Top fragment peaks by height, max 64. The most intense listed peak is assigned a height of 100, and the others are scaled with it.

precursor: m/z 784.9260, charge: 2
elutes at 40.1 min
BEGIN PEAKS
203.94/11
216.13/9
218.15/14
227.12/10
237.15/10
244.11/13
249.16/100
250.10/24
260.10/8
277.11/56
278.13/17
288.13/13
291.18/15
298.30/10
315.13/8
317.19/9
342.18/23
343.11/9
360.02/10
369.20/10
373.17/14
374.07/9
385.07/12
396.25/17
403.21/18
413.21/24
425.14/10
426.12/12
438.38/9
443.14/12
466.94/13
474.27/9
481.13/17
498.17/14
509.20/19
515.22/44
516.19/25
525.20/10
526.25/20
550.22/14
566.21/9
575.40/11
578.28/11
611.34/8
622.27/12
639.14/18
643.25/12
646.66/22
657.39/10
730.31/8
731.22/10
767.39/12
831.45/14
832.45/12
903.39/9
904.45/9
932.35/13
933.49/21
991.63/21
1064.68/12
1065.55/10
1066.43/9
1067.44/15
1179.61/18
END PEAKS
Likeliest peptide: LLDVHPQGAISFSGK (probable)
Formula: C71H113N19O21; Theoretical neutral mass: 1567.8358 Da; Error: +1.0 ppm; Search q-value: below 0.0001; Organism: Bacillus subtilis; Order not fixed by the main ion series: V4-H5, P6-I10, S13-K15
Assigned peaks: 227.12: b2, 291.18: y3, 342.18: b3, 413.21: a4, 438.38: y4, 525.20: y5, 578.28: b5, 657.39: b6-H2O, 991.63: y10

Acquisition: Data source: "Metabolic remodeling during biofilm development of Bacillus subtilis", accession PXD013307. Source organism: Bacillus subtilis subsp. subtilis NCIB 3610 = ATCC 6051 = DSM 10. The sample: strain: NCIB 3610; material: pellicle biofilm cells; time: 28 h. The digest was prepared with trypsin. Fragmentation used: HCD. Fragment masses are of low resolution, good to about 0.5 m/z.